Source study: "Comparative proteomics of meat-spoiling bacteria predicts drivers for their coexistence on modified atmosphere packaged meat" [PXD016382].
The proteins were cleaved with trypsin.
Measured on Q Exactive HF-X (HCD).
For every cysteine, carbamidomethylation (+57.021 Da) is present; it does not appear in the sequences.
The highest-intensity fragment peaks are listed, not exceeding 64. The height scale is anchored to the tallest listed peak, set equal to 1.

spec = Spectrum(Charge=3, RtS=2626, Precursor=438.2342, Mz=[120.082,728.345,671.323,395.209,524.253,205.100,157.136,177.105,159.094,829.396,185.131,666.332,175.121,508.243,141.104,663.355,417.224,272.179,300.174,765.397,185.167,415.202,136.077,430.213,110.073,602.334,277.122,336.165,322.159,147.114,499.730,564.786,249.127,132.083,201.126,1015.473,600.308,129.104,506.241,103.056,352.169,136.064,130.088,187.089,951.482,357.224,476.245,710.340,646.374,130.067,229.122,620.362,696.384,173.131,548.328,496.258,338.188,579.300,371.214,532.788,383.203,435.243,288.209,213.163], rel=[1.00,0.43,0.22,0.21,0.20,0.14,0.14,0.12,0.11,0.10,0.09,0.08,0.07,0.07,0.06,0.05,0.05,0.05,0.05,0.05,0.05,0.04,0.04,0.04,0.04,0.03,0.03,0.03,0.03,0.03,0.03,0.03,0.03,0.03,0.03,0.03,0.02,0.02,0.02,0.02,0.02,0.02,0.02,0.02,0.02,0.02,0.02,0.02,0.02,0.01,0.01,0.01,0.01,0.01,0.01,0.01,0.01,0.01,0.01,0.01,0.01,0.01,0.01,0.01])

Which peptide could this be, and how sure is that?
LALWYSEM(+15.99)KR
Match confidence: 0.99
Alternatives: none

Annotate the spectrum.
mz,ion
136.077,imm Y
157.136,a2
159.094,imm W
175.121,y1
185.131,b2
383.203,y6-CH4SO++
415.202,y6++
476.245,y7-CH4SO++
499.730,y7-NH3++
508.243,y7++
532.788,y8-CH4SO++
564.786,y8++
579.300,y4
600.308,y9++
602.334,y5-CH4SO
666.332,y5
765.397,y6-CH4SO
829.396,y6
951.482,y7-CH4SO
1015.473,y7
Likely also present: FGFEGYR [z=2] - b2 205.100, y2 338.188, b3 352.169, y3 395.209, y4 524.253, y5 671.323, y6 728.345